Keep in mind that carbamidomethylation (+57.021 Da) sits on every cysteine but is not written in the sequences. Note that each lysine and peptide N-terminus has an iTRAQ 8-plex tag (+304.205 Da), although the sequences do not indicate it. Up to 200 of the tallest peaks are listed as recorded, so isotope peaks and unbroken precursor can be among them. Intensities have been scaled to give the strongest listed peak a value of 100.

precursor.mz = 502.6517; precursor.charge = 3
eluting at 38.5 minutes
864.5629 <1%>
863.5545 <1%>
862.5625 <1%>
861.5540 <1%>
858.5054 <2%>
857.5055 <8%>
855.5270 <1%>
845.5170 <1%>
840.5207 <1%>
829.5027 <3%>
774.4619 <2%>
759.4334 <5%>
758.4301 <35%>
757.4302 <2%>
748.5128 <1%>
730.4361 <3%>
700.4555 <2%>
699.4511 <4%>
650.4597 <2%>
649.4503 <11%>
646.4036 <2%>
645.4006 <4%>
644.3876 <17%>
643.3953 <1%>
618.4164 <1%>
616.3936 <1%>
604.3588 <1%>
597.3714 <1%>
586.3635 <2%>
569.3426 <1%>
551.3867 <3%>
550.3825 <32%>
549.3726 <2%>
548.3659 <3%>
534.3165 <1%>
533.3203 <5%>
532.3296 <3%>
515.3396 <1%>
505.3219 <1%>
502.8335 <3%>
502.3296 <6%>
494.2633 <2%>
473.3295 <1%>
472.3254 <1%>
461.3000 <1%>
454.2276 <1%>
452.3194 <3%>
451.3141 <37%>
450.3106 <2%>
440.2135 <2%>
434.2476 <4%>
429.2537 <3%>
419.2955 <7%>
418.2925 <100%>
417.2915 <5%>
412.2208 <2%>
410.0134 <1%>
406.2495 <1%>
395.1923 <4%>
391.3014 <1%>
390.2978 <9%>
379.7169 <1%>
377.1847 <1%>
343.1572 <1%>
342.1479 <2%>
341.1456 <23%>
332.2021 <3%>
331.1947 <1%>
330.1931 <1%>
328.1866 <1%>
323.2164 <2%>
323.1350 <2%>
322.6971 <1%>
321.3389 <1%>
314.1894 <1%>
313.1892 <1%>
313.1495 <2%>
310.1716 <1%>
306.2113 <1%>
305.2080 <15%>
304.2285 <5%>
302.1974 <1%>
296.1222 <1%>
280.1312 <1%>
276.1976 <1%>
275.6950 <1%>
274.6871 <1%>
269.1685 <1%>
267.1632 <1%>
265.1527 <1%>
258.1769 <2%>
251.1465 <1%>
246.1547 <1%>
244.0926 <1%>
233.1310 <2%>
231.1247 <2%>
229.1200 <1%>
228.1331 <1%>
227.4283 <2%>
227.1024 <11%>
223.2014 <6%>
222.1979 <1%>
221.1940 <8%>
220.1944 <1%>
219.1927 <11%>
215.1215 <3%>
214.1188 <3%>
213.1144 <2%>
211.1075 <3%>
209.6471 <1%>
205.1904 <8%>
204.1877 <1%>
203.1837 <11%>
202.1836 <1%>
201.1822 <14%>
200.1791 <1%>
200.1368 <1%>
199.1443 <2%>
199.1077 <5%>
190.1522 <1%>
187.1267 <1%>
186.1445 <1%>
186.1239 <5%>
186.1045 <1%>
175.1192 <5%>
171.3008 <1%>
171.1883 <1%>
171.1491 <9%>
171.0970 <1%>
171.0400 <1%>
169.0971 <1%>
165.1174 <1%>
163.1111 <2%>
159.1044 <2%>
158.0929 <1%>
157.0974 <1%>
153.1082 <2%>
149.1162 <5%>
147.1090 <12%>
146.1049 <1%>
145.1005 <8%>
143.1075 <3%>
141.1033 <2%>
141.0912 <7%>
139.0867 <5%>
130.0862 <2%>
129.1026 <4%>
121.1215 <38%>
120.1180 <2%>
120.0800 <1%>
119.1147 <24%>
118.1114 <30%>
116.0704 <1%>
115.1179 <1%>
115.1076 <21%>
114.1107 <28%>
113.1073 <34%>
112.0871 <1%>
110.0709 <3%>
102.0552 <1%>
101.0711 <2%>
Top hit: LPENVVVK (confidence 0.99)
PTMs: only the fixed ones
Formula: C55[13C]14H120N16[15N]2O18
Mass error: -7.0 ppm
Intensity explained: 67%
Backbone bonds with an ion: 6 of 7
Termini: one end was not made by the enzyme
Residues whose order the peaks leave open: P2-E3
Annotation: 418.2925 = b1, 121.1215 = tag reporter, 451.3141 = y1, 758.4301 = b4, 113.1073 = tag reporter, 550.3825 = y2, 118.1114 = tag reporter, 114.1107 = tag reporter, 119.1147 = tag reporter, 341.1456 = internal PEN, 115.1076 = tag reporter, 644.3876 = b3, 305.2080 = tag ion, 227.1024 = internal PE, 649.4503 = y3, 390.2978 = a1, 171.1491 = internal VV-28, 857.5055 = b5, 419.2955 = b1 M+1, 759.4334 = b4 M+1, 186.1239 = internal NV-28, 199.1077 = internal PE-28, 730.4361 = a4, 829.5027 = a5, 551.3867 = y2 M+1, 452.3194 = y1 M+1, 214.1188 = internal NV, 440.2135 = internal PENV, 858.5054 = b5 M+1, 323.1350 = internal PEN-18, 199.1443 = internal VV, 342.1479 = internal PEN M+1, 120.1180 = tag reporter, 650.4597 = y3 M+1, 275.6950 = y2(2+), 616.3936 = a3, 244.0926 = internal EN, 306.2113 = tag ion M+1, 187.1267 = internal NV-28 M+1, 115.1179 = tag reporter, 276.1976 = y2(2+) M+1, 391.3014 = a1 M+1, 748.5128 = y4, 102.0552 = immonium E, 343.1572 = internal ENV

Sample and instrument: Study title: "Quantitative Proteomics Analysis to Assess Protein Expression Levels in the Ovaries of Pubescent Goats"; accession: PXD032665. The material is from Capra hircus. Sample details: strain: Anhui white goat; material: ovary; itraq mix: prepubertal and pubertal ovaries. Cleaved with trypsin. Which instrument? Q Exactive HF.